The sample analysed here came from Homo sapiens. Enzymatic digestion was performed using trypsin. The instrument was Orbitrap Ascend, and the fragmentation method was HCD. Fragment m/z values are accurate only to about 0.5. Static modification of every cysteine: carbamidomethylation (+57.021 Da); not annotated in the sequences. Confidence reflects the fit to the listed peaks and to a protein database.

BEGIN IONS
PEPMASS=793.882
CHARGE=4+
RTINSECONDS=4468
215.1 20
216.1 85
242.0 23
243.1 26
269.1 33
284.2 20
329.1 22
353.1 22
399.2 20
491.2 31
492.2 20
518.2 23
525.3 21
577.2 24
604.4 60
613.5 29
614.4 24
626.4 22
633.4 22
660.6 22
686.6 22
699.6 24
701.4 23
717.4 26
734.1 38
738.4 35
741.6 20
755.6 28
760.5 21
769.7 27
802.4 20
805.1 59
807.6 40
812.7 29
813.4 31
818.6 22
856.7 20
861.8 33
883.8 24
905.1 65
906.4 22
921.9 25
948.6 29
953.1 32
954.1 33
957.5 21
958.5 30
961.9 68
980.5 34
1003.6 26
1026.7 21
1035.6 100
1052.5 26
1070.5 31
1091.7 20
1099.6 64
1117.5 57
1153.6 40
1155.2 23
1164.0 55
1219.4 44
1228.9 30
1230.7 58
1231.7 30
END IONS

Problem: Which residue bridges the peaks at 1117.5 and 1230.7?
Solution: The separation is 113.2, consistent with leucine or isoleucine (L/I) at residue mass 113.1.

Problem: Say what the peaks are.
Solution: 216.1 -> b2 | 329.1 -> b3 | 604.4 -> y6 | 701.4 -> y7-H2O or b6-NH3 | 760.5 -> y14-H2O²⁺ | 769.7 -> y14²⁺ | 802.4 -> y8-H2O | 805.1 -> y15²⁺ | 818.6 -> b14²⁺ | 861.8 -> y16²⁺ | 905.1 -> y17²⁺ | 957.5 -> b8-H2O | 958.5 -> b8-NH3 | 961.9 -> y18²⁺ | 980.5 -> y9 | 1026.7 -> y19-H2O²⁺ | 1035.6 -> y19²⁺ | 1099.6 -> y20²⁺ | 1117.5 -> y10 | 1155.2 -> y21-H2O²⁺ | 1164.0 -> y21²⁺ | 1230.7 -> y11 | 1231.7 -> y11 13C

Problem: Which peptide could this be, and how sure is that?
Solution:
#1 TNLEFLQEQFNSIAAHVLHCTDSGFGAR(+10.01) [99%]